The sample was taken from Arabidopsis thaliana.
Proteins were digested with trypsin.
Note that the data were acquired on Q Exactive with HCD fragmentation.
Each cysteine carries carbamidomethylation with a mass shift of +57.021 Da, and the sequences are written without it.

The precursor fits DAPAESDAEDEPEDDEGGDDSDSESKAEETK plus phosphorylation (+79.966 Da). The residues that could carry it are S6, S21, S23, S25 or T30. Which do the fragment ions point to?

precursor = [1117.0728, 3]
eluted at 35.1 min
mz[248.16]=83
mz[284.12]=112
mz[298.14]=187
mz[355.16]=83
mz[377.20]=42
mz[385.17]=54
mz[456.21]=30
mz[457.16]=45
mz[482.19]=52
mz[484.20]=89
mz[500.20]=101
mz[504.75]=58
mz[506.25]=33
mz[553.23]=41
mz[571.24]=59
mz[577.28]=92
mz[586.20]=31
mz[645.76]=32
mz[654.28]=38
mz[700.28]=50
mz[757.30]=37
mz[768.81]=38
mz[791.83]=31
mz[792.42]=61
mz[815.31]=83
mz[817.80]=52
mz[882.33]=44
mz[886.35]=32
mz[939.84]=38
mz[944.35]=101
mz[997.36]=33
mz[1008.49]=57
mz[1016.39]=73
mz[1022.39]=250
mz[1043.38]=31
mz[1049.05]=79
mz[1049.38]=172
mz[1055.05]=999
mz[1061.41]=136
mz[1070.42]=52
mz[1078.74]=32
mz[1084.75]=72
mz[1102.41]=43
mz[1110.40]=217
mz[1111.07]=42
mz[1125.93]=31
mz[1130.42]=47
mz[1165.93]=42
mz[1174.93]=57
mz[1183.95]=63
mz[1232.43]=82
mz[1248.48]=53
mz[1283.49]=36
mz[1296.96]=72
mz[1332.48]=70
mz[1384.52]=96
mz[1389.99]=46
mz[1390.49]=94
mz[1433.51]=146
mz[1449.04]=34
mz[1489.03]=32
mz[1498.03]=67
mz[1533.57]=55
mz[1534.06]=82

Fits S21, not S23: y9(2+) at 504.75 and y9 at 1008.49. The modification must be on S21, not on S25, to fit y9(2+) at 504.75, y7 at 792.42 and y9 at 1008.49. Compatible with y2 at 248.16, y5 at 577.28 and y7 at 792.42: S21. Not compatible: T30. The modification sits at S21, so the peptide is DAPAESDAEDEPEDDEGGDDS(+79.97)DSESKAEETK.

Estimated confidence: 0.98
Fragment matches: 248.16 -> y2 | 284.12 -> b3 | 298.14 -> PAE internal | 355.16 -> b4 | 377.20 -> y3 | 385.17 -> PAES internal | 456.21 -> a5 | 457.16 -> PEDD internal | 484.20 -> b5 | 500.20 -> PAESD internal | 504.75 -> y9(2+) | 506.25 -> y4 | 553.23 -> b6-H2O | 571.24 -> b6 | 577.28 -> y5 | 586.20 -> PEDDE internal | 645.76 -> y11(2+) | 654.28 -> y12-H3PO4(2+) | 757.30 -> b8 | 768.81 -> y15-H3PO4(2+) | 792.42 -> y7 | 817.80 -> y15(2+) | 882.33 -> y16(2+) | 886.35 -> b9 | 939.84 -> y17(2+) | 997.36 -> y18(2+) | 1008.49 -> y9 | 1055.05 -> y29(3+) | 1061.41 -> y20-H3PO4(2+) | 1110.40 -> y20(2+) | 1111.07 -> parent-H2O(3+) | 1125.93 -> y21-H3PO4(2+) | 1130.42 -> b11 | 1165.93 -> y21-H2O(2+) | 1174.93 -> y21(2+) | 1232.43 -> y22(2+) | 1283.49 -> y24-H3PO4(2+) | 1296.96 -> y23(2+) | 1332.48 -> y24(2+) | 1384.52 -> y26-H3PO4(2+) | 1389.99 -> y25(2+) | 1390.49 -> y25(2+) M+1 | 1433.51 -> y26(2+) | 1449.04 -> y27-H3PO4(2+) | 1489.03 -> y27-H2O(2+) | 1498.03 -> y27(2+)